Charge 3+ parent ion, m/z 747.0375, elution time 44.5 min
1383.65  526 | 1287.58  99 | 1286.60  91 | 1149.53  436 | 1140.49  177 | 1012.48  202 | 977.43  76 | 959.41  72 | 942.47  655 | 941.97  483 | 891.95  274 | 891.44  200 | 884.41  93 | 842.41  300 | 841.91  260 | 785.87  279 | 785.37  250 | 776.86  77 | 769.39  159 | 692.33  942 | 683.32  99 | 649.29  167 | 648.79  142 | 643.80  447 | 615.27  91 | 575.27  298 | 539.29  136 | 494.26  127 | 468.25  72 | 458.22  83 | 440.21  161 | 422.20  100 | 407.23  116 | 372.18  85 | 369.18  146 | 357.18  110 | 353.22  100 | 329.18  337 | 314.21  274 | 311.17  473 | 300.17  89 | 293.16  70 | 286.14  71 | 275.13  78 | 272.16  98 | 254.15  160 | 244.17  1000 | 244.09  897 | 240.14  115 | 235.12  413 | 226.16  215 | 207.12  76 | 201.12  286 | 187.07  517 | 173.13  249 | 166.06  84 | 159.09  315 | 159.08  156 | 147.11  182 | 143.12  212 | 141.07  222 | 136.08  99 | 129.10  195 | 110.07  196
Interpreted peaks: imm(H) (110.07), y(1)-H2O+ (129.10), imm(Y) (136.08), y(1)+ (147.11), a(2)+ (159.08), imm(W) (159.09), int(TV-CO) (173.13), b(2)+ (187.07), int(TV) (201.12), int(PH-CO) (207.12), y(2)-H2O+ (226.16), int(PH) (235.12), b(3)+ (244.09), y(2)+ (244.17), int(HH) (275.13), int(DGL) (286.14), int(LW) (300.17), int(LTV) (314.21), a(4)+ (329.18), b(4)+ (357.18), int(PHH) (372.18), y(3)+ (407.23), b(5)-H2O+ (440.21), b(5)+ (458.22), y(4)+ (494.26), b(6)-H2O+ (539.29), y(9)++ (575.27), int(PHHQD) (615.27), y(10)++ (643.80), y(11)-H2O++ (683.32), y(11)++ (692.33), y(6)+ (769.39), y(12)-NH3++ (776.86), y(12)++ (785.37), y(12)++ 13C (785.87), y(13)++ (841.91), y(13)++ 13C (842.41), y(7)+ (884.41), y(14)++ (891.44), y(14)++ 13C (891.95), y(15)++ (941.97), y(15)++ 13C (942.47), y(8)+ (1012.48), y(9)+ (1149.53), y(10)+ (1286.60), y(11)+ (1383.65)
Possible identities: {"ADGLTVLWPHHQDFQSYPK": "confident, 99%"}
Calculated monoisotopic mass: 2238.0858 Da
Share of listed intensity explained: 83%
Bonds covered: 16 of 18
Source protein: Interleukin-1 receptor type 2 (IL1R2, P27930)
Position in protein: 380-398
Taxon: Homo sapiens
Order not shown by the fragments: A1-D2, F14-Q15

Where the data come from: The sample was prepared from Homo sapiens. The digest was prepared with trypsin. These are HCD spectra.